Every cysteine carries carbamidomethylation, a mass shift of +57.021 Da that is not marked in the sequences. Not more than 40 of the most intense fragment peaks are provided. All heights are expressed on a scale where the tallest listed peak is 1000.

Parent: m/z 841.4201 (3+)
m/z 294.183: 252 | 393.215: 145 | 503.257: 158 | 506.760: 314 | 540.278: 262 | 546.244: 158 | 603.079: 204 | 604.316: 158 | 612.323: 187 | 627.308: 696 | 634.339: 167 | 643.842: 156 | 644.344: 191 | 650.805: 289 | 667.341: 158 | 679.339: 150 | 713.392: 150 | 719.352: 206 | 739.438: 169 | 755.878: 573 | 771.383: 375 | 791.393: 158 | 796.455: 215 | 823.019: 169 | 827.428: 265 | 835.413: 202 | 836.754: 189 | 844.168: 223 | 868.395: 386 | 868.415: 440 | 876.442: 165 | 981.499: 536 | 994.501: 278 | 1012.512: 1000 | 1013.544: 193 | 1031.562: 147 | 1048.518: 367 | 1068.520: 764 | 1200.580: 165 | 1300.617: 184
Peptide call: INGNEVTVNAPITMSLDDVFGTSK
Estimated probability: 0.90
Alternatives: none in contention
Calculated mass: 2521.2370 Da | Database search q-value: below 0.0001 | Protein match: DUF6298 domain-containing protein (Fjoh_4090, A5FCG5) | Protein positions: 256-279 | Neutral mass: 2521.238 Da | Stretches of unproven order: I1-V6, T7-V8, P11-I12, T13-M14, D17-K24
Peaks accounted for:
ion	m/z
y8	868.395
y9	981.499
y10	1068.520
y12	1300.617
y12 2+	650.805
y14 2+	755.878
y15 2+	791.393
b6	627.308
b8	827.428
b10	1012.512
b10-H2O	994.501
parent-H2O 3+	835.413

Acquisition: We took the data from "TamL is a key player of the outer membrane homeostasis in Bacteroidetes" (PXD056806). Derived from Flavobacterium johnsoniae. The digestion used trypsin. Note that the instrument was timsTOF Pro.